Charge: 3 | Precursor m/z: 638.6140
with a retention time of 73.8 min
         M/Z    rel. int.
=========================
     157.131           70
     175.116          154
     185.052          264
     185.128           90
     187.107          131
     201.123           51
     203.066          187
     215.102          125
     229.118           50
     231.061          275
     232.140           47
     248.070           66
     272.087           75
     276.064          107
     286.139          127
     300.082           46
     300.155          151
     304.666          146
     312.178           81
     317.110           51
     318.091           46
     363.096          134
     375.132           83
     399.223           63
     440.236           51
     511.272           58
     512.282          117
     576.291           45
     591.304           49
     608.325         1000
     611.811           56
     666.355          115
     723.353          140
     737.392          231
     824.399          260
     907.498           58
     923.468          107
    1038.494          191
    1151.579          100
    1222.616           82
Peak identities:
y1 +R: 175.116
y2 +H: 312.178
y3 +Q: 440.236
y4 +A: 511.272
y5 +P: 608.325
y5(2+): 304.666
y6 +D: 723.353
y7 +T: 824.399
y8 +V: 923.468
y9 +D: 1038.494
y10 +L: 1151.579
y10(2+): 576.291
y11 +A: 1222.616
y11(2+): 611.811
b2 +DD: 231.061
b3 +S: 318.091
y5-NH3: 591.304
b3-H2O: 300.082
a2: 203.066
internal AL: 185.128
internal DV-CO: 187.107
internal VT: 201.123
internal DV: 215.102
internal LD: 229.118
internal SC[+57.0215]: 248.070
internal C[+57.0215]D: 276.064
internal DVA: 286.139
internal ALD: 300.155
internal DSC[+57.0215]: 363.096
internal C[+57.0215]DV: 375.132
internal DVAL: 399.223
Hits:
#1 DDSC[+57.0215]DVALDVTDPAQHR	0.99
Molecular formula: C76H120N24O32S; Error: -1.0 ppm; Share of listed intensity explained: 81%; Bonds covered: 13 of 16; Measured neutral mass: 1912.820 Da; Residues the ladder does not order: C4-V6

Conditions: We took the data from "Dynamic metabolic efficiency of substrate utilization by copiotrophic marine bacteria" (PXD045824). Organisms in this study: Alteromonas macleodii and Ruegeria pomeroyi DSS-3. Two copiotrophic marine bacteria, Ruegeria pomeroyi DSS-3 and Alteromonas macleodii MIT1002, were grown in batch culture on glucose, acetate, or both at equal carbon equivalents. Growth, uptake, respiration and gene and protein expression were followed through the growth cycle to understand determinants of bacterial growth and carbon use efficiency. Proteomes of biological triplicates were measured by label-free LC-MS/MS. Sample conditions: strain: DSS-3; material: cells; medium: acetate. Proteins were proteolysed with trypsin. The data come from Orbitrap Fusion.